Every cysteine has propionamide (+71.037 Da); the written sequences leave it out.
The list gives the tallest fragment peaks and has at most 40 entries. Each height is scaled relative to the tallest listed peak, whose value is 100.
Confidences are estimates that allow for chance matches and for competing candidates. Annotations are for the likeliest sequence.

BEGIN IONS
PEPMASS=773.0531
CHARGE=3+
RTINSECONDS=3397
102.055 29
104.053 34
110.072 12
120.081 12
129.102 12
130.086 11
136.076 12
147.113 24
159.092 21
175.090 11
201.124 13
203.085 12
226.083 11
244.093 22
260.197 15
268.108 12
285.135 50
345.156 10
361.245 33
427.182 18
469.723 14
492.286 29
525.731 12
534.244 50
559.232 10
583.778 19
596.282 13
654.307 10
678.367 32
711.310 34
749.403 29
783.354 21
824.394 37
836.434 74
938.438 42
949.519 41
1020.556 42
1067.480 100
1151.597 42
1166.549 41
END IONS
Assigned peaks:
147.113  y1 +K
260.197  y2 +I
361.245  y3 +T
492.286  y4 +M
678.367  y5 +W
749.403  y6 +A
836.434  y7 +S
949.519  y8 +L
1020.556  y9 +A
1151.597  y10 +M
285.135  b2 +FH
596.282  b5 +PDV
711.310  b6 +D
824.394  b7 +L
938.438  b8 +N
469.723  b8 2+
1067.480  b9 +E
534.244  b9 2+
1166.549  b10 +V
583.778  b10 2+
129.102  y1-H2O
130.086  y1-NH3
525.731  b9-NH3 2+
175.090  internal MA-CO
201.124  internal LS
203.085  internal MA
226.083  internal NE-H2O
244.093  internal NE
345.156  internal SAW
427.182  internal PDVD
654.307  internal PDVDLN
102.055  E immonium
104.053  M immonium
110.072  H immonium
120.081  F immonium
159.092  W immonium
Candidate sequences:
1. FHPDVDLNEVMALSAWMTIK (high)
Chemical formula: C105H161N25O30S2 | Mass error: +4.0 ppm | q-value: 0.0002 | Order taken from the database: F1-H2, P3-V5

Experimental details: Peptides were produced with trypsin as the protease. Run on Q Exactive.